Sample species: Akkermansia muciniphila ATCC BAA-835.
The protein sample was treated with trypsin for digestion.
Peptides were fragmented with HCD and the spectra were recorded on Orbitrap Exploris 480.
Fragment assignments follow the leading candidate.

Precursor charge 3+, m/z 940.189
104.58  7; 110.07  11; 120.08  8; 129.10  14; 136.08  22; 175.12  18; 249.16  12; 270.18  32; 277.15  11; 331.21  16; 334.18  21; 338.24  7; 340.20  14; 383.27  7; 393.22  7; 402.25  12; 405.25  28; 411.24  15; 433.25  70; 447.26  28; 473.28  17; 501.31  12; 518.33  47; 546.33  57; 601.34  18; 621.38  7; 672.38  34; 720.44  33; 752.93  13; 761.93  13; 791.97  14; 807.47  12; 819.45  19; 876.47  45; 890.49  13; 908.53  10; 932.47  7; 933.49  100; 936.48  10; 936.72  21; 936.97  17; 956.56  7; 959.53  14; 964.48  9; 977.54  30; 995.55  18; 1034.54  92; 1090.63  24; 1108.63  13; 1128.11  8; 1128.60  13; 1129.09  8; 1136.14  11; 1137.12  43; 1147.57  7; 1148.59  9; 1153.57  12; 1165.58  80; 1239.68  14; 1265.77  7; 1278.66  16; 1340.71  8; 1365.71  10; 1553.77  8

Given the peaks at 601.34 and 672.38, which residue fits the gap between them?
Delta = 71.04; match: alanine (A) (residue mass 71.04).

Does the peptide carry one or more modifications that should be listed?
No.

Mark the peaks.
175.12 (y1 +R); 331.21 (y3 +GV); 402.25 (y4 +A); 473.28 (y5 +A); 601.34 (y6 +Q); 672.38 (y7 +A); 819.45 (y8 +F); 876.47 (y9 +G); 933.49 (y10 +G); 1034.54 (y11 +T); 1165.58 (y12 +M); 1278.66 (y13 +I); 1553.77 (y16 +STS); 1137.12 (y24²⁺); 270.18 (b3 +VGI); 433.25 (b4 +Y); 546.33 (b5 +I); 956.56 (b10); 1265.77 (b13 +PLV); 1147.57 (y12-H2O); 1128.11 (y24-H2O²⁺); 1128.60 (y24-NH3²⁺); 761.93 (b16-H2O²⁺); 129.10 (a2); 405.25 (a4); 518.33 (a5); 249.16 (int(IY-CO)); 277.15 (int(IY)); 334.18 (int(GIY)); 340.20 (int(PGGK)); 411.24 (int(PGGKA)); 447.26 (int(GIYI)); 120.08 (imm. F); 136.08 (imm. Y)

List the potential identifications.
- VGIYIPGGKAPLVSTSIMTGGFAQAAGVR, probability 90%

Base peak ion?
m/z 933.49 is identified as y10, representing the last 10 residues (GGFAQAAGVR), charge 1+.

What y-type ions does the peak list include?
y1, y3, y4, y5, y6, y7, y8, y9, y10, y11, y12, y13, y16 and y24.